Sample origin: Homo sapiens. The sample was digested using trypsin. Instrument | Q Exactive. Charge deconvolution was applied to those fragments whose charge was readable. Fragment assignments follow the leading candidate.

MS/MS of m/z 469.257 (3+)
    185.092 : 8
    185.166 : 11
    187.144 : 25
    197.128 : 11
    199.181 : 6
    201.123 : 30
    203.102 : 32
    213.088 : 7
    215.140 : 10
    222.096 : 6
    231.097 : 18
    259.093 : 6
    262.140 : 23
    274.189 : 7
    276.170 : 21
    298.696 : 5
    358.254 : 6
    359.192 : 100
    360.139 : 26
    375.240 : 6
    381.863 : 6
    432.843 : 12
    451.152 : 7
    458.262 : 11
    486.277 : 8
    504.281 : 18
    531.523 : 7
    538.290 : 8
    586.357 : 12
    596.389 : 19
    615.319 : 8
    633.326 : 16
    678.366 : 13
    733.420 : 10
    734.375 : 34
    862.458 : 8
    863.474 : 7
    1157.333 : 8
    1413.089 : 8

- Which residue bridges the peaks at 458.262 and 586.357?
  The residue matching the gap of 128.095 is lysine (K), residue mass 128.095.

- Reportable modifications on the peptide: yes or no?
  The answer is no.

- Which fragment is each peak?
  - 262.140: y2 +DK
- 359.192: y3 +P
- 458.262: y4 +V
- 586.357: y5 +K
- 733.420: y6 +F
- 862.458: y7 +E
- 201.123: b2 +TV
- 360.139: int TEE
- 375.240: int FKV
- 504.281: int EFKV

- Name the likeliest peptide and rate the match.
    TVITEEFKVPDK	confident

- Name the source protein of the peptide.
  Far upstream element-binding protein 3 (FUBP3, Q96I24), residues 76 to 87.

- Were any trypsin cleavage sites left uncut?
  Uncut after K8; total 1.

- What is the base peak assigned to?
  m/z 359.192, ion y3, the last 3 residues (PDK), charge 1+.